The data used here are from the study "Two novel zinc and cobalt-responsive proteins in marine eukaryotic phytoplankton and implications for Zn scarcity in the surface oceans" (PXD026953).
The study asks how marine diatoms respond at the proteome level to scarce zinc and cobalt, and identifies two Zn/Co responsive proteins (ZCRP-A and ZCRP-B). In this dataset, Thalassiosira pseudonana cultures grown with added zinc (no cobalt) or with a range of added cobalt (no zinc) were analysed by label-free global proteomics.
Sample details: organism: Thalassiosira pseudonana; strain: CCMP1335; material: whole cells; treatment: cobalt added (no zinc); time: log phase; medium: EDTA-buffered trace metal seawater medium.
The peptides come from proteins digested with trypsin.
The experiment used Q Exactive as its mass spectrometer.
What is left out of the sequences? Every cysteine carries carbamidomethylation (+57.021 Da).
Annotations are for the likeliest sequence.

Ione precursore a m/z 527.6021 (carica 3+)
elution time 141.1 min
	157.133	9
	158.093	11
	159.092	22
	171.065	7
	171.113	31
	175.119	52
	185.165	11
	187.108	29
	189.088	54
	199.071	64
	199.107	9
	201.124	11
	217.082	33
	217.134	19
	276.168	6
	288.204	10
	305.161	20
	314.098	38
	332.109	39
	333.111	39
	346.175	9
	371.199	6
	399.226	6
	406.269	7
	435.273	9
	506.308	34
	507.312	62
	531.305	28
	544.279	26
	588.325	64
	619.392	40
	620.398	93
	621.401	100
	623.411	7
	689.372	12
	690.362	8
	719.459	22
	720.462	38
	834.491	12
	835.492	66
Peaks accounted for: 175.119 -> y1 | 288.204 -> y2 | 531.305 -> y4 | 588.325 -> y5 | 689.372 -> y6 | 199.107 -> b2 | 346.175 -> b3 | 544.279 -> b5 | 158.093 -> y1-NH3 | 171.113 -> a2 | 159.092 -> imm W
Shortlist:
  TPFPTFGGSTGGWLR | almost certain
PTMs: none; Elemental formula: C74H105N19O20; Theoretical neutral mass: 1579.7783 Da; Bond coverage: 8 of 14; Stretches of unproven order: T1-P2, P4-T5, F6-S9, G12-W13